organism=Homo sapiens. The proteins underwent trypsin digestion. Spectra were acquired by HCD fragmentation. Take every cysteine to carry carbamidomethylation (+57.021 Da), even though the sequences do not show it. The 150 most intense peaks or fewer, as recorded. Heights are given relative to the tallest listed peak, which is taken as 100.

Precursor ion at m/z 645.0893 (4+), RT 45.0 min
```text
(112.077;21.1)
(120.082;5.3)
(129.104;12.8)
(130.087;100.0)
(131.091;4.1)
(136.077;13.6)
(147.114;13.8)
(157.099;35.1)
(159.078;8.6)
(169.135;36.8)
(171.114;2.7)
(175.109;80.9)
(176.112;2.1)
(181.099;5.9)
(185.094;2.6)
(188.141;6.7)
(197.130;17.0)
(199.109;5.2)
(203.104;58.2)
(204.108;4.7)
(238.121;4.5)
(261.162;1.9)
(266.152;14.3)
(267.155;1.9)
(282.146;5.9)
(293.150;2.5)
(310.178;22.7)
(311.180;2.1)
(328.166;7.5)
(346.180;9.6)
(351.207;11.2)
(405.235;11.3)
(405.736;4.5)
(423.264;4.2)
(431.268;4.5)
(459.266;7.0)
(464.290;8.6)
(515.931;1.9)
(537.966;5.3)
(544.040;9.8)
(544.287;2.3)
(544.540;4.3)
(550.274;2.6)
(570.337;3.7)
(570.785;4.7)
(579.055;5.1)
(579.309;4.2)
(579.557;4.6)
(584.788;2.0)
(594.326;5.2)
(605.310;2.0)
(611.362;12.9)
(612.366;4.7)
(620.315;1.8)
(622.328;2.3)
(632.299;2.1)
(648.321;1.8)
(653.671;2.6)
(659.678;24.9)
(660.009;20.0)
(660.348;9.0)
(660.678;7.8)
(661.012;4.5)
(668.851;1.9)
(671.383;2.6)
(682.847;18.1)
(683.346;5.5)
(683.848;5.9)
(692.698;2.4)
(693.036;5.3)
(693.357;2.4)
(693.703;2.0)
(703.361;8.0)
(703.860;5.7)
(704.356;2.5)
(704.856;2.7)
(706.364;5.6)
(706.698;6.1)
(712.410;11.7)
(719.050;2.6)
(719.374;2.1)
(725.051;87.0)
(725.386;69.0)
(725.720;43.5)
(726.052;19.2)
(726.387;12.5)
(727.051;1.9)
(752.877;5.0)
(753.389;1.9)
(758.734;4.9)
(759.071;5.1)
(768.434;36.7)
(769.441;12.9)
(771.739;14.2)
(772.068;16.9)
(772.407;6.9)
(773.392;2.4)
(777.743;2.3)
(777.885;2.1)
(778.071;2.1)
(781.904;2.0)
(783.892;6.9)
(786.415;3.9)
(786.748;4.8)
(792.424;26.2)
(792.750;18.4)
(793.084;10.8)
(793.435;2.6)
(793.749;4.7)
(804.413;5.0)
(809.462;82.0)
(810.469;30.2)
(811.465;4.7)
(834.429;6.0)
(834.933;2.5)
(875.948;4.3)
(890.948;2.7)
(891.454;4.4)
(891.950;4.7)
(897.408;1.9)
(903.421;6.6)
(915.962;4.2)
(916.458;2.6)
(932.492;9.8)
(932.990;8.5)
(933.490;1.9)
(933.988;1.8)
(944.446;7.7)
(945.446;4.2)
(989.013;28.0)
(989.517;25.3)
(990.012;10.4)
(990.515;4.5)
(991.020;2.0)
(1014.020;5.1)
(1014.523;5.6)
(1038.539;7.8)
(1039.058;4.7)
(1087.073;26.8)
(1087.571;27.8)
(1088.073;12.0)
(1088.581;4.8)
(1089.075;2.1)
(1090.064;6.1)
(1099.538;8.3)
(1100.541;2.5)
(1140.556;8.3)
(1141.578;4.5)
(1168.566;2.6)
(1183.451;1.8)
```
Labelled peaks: 120.08 is imm. F; 136.08 is imm. Y; 659.68 is y16+++; 660.01 is y16+++ M+1; 660.35 is y16+++ M+2; 660.68 is y16+++ M+3; 692.70 is y17+++; 693.04 is y17+++ M+1; 725.05 is y18+++; 725.39 is y18+++ M+1; 725.72 is y18+++ M+2; 726.05 is y18+++ M+3; 758.73 is y19+++; 759.07 is y19+++ M+1; 792.42 is y20+++; 809.46 is b8-H2O; 810.47 is b8-H2O M+1; 811.47 is b8-H2O M+2; 989.01 is y16++; 989.52 is y16++ M+1; 990.01 is y16++ M+2; 990.52 is y16++ M+3; 1038.54 is y17++; 1087.07 is y18++; 1087.57 is y18++ M+1; 1088.07 is y18++ M+2; 1088.58 is y18++ M+3; 1099.54 is b19-NH3++
Proposed sequence: AMTTPVIIAIQTFCYQKTFSTR
How sure: 40%
Could also be: YQPMEPNPRVPLSRVFFASWR, probability 10%; anything else, probability 50%
More than one sequence is compatible with the scan.
Measured neutral mass: 2576.328 Da